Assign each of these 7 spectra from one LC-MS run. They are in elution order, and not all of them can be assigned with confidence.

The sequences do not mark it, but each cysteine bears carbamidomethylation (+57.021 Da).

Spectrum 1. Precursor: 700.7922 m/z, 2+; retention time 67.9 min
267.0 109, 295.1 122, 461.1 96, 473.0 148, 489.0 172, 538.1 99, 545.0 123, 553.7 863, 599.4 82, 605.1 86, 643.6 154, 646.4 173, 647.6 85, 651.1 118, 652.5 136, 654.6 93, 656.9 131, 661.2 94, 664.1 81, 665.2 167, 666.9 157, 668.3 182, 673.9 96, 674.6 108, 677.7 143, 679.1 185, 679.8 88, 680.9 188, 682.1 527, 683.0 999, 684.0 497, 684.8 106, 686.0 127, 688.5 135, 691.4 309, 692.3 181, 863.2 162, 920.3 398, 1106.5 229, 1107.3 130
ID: FFWGGCQGN[Deamidated]GNR
Estimated confidence: 65%
Next best: FFWGGCQGNGN[Deamidated]R [10%]
Peak annotations (top candidate): 461.1: y4; 646.4: y6 +QG; 863.2: y8 +GC; 920.3: y9 +G; 1106.5: y10 +W; 553.7: y10^2; 295.1: b2 +FF; 538.1: b4 +WG; 267.0: a2; 691.4: precursor-18^2; 1107.3: y10+i

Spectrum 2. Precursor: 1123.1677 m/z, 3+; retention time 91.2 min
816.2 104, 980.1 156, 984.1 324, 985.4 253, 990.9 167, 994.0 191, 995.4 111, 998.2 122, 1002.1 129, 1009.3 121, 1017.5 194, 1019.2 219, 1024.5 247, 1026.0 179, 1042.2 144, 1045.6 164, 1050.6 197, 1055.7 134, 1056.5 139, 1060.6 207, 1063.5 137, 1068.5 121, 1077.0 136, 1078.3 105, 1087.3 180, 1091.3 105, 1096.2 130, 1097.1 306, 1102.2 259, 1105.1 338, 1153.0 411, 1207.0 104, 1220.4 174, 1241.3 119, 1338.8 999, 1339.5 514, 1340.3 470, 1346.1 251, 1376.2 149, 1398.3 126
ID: EAEGCDCLQGFQMEHSLGGGTGAGMGTLLINR at M+1
Estimated confidence: 40%
Peak annotations: 1045.6: y10; 1050.6: y21^2; 1056.5: y30^3; 1063.5: b9

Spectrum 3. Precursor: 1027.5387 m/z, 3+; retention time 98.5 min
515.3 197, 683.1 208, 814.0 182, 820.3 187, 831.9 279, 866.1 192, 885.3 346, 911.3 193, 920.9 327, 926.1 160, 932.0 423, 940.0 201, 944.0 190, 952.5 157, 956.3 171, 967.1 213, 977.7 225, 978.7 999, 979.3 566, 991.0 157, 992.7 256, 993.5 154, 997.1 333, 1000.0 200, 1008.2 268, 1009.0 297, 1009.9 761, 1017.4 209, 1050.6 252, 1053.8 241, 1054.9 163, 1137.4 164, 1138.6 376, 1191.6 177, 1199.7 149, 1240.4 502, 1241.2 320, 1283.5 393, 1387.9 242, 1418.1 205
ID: LQIVEACQRQGSVVAVTGDGVNDAPALRR at M+1
Estimated confidence: 30%
Peak annotations: 515.3: y4; 683.1: y6 +AP; 1240.4: y12; 1283.5: b11; 820.3: b15^2; 920.9: b17^2 +VT; 911.3: b17-18^2; 940.0: b18-18^2

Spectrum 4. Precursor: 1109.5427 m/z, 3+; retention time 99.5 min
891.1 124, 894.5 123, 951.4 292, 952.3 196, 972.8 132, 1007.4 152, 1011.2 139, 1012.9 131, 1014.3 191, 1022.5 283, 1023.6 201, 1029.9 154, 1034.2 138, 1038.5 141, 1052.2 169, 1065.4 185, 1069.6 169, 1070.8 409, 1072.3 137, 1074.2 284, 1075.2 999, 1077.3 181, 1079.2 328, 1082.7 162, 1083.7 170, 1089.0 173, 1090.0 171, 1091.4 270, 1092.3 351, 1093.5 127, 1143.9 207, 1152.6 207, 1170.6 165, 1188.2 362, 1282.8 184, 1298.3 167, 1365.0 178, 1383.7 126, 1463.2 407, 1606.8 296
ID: SKADPPQCLSLAWSTDGQTLFAGYTDNIIR at M+1
Estimated confidence: 85%
Peak annotations: 894.5: y7; 951.4: y8 +G; 1282.8: y11 +LFA; 1383.7: y12 +T; 1029.9: y18^2; 1065.4: y19^2 +A; 1079.2: b20^2; 1188.2: b22^2 +FA; 1298.3: b24^2 +GY; 1022.5: y9 or b19^2; 1152.6: b21^2 or y10-17; 1463.2: b27^2 or y26^2; 952.3: y8+i

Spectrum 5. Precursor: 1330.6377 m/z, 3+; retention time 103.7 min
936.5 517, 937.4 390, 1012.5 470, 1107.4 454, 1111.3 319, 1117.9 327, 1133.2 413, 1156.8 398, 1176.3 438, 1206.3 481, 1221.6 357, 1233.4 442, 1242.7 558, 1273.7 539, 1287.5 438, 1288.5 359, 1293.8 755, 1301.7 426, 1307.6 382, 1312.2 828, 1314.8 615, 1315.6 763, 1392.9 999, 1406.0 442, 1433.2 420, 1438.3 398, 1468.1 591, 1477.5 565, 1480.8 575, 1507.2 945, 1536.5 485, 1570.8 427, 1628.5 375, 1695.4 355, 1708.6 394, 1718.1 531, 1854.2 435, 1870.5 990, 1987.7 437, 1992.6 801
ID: not identified

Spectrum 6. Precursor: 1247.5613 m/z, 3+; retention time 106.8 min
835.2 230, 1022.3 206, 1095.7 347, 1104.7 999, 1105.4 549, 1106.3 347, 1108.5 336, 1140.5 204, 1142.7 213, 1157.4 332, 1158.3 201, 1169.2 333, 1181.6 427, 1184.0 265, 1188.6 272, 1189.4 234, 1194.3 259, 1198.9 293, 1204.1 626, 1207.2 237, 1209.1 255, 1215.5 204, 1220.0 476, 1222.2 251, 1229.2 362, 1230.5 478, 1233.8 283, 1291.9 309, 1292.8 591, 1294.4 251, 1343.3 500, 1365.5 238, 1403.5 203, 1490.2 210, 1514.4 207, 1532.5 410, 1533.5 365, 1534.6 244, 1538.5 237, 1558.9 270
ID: DGCQGDSGGPLLVFEPDGNYVQAGVVSWGIGCADSR at M+1
Estimated confidence: 55%
Peak annotations: 835.2: y8; 1108.5: y10 +SW; 1104.7: y21^2; 1169.2: y22^2 +E; 1291.9: y24^2 +VF; 1157.4: b12; 1403.5: b14 +VF; 1532.5: b15 +E; 1538.5: b30^2; 1233.8: y23-18^2; 1140.5: b12-17; 1158.3: b12+i; 1533.5: b15+i

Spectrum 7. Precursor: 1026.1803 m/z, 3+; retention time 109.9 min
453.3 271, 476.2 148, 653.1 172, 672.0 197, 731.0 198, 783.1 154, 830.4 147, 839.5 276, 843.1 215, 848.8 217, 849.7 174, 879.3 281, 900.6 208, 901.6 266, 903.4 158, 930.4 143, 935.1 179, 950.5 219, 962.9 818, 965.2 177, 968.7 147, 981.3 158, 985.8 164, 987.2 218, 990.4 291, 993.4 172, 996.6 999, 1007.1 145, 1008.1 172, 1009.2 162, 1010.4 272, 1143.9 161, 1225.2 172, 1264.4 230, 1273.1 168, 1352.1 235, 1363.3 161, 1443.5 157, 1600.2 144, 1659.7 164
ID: ELGACPDIDGFLVGGASLKPEFVDIVNATA at M+1
Estimated confidence: 45%
Next best: LVPTIPINSCSDLHNQEDISGNIALAER [5%]; ELGACPDIDGFLVGGASLKPEFVDIVN[Deamidated]ATA [5%]
Peak annotations (top candidate): 1273.1: y25^2; 1659.7: b17; 830.4: b17^2; 1443.5: b28^2; 962.9: b28^3; 996.6: b29^3 +T; 1010.4: b10-18

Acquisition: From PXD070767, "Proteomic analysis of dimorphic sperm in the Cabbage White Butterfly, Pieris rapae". Organism of origin: Pieris rapae rapae. The study characterizes the sperm proteome of the Cabbage White butterfly, comparing fertilizing eupyrene sperm with anucleate apyrene sperm. Sperm morphs were separated by panning from wild-caught adult males, pooled three males per biological replicate (six per morph), and analyzed label-free with technical replicates. Digestion of the proteins employed trypsin. The measurements used Orbitrap Fusion Lumos as the mass spectrometer and CID for fragmentation. Expect fragment mass errors of up to 0.5 m/z.